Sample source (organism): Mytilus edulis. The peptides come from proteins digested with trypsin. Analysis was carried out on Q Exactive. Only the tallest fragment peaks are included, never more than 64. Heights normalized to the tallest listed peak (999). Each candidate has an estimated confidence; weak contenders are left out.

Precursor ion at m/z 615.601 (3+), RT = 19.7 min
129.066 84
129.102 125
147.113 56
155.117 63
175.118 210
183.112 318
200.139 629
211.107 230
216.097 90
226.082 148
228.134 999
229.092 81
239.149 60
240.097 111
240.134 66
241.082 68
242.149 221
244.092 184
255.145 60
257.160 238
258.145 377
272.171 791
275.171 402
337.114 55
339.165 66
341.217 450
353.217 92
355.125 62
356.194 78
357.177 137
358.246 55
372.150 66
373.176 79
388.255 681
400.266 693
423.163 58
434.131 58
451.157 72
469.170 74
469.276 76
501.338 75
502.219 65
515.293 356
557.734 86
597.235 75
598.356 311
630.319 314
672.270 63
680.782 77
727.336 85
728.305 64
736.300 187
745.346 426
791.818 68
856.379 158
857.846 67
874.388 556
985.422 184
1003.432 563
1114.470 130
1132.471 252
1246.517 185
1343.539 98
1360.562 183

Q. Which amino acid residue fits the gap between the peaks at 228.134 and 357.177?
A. The two peaks differ by 129.043; this matches glutamate (E), residue mass 129.043.

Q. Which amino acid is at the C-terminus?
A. It is arginine (R).

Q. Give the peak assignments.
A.
175.118 → y1
272.171 → y2
400.266 → y3
515.293 → y4
630.319 → y5
745.346 → y6
373.176 → y6^2+
874.388 → y7
1003.432 → y8
502.219 → y8^2+
1132.471 → y9
1246.517 → y10
1360.562 → y11
680.782 → y11^2+
228.134 → b2
357.177 → b3
255.145 → y2-17
727.336 → y6-18
856.379 → y7-18
985.422 → y8-18
1114.470 → y9-18
557.734 → y9-18^2+
1343.539 → y11-17
672.270 → y11-17^2+
736.300 → y12-17^2+
857.846 → y14-17^2+
211.107 → b2-17
339.165 → b3-18
200.139 → a2
216.097 → int NE-28
226.082 → int NE-18
229.092 → int NN
244.092 → int NE
372.150 → int NEQ

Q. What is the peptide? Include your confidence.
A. LNEQNNEEEDDDKPR
Reliability: very strong, 99%
Other candidates: nothing close

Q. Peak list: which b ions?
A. b2 and b3.

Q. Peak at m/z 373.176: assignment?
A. The identity of the m/z 373.176 peak is y6^2+: the last 6 residues (DDDKPR), charge 2+.

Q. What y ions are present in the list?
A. y1, y2, y3, y4, y5, y6, y7, y8, y9, y10 and y11.